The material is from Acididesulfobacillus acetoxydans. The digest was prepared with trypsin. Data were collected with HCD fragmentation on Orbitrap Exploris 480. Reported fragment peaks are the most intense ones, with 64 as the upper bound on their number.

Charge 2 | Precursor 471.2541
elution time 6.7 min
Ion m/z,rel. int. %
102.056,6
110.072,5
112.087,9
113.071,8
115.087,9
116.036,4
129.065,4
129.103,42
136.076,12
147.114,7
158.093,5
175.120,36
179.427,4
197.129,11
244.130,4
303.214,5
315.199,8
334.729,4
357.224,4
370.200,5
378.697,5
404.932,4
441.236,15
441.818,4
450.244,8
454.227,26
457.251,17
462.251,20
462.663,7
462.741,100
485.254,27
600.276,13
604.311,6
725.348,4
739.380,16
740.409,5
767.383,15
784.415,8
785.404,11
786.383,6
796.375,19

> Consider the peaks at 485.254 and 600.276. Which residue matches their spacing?
The distance between the peaks is 115.022, which fits the residue mass of aspartate (D), 115.027.

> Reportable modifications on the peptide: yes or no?
Negative.

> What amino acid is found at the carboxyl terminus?
Arginine, R.

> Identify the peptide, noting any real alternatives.
* KGRDFYR (95%)

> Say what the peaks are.
112.087 (R-17 immonium), 136.076 (Y immonium), 158.093 (y1-17), 175.120 (y1), 378.697 (y5^2), 457.251 (b4), 462.251 (p-18^2), 462.741 (p-17^2), 485.254 (y3), 600.276 (y4), 604.311 (b5), 767.383 (b6), 796.375 (y6-17)

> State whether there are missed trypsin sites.
Missed cleavage count: 2; located after K1 and R3.

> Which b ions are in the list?
b4, b5 and b6.

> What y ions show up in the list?
y1, y3, y4 and y5.

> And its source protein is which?
ATP synthase gamma chain (atpG, A0A8S0XUT9), residues 118 to 124.